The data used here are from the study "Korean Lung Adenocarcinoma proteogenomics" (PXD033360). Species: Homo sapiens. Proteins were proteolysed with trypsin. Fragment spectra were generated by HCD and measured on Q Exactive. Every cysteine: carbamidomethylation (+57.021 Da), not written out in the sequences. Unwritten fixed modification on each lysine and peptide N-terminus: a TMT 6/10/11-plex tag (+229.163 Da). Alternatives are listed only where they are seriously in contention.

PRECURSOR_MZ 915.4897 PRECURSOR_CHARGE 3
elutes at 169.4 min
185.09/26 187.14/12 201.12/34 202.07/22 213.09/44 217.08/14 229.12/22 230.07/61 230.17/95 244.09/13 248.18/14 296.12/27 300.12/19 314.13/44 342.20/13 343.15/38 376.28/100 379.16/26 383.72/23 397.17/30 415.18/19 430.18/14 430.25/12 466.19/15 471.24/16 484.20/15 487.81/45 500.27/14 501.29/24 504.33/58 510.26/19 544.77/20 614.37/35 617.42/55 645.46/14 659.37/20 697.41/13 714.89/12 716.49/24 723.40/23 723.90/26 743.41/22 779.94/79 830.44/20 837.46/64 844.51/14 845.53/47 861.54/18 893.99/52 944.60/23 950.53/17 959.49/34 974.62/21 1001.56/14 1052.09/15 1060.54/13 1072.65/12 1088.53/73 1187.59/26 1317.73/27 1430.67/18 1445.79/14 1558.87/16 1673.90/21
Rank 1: EAALTS[+27.9949]EEVGADLEQVEVLQK
How sure: possible, 50%
Other contenders: EAALT[+27.9949]SEEVGADLEQVEVLQK, possible, 40%
Localization is not certain.
Protein: Spectrin alpha chain, non-erythrocytic 1 (SPTAN1, Q13813) | Location: 1111-1131 | Organism: Homo sapiens | Measured neutral mass: 2743.447 Da
Annotation (first sequence):
230.17  intact tag
244.09  internal GAD
342.20  internal EVL
376.28  y1
415.18  internal EEVG
430.25  b2
501.29  b3
504.33  y2
614.37  b4
617.42  y3
697.41  b5-H2O
716.49  y4
830.44  b6
845.53  y5
944.60  y6
959.49  b7
1060.54  a8
1072.65  y7
1088.53  b8
1187.59  b9
1430.67  b12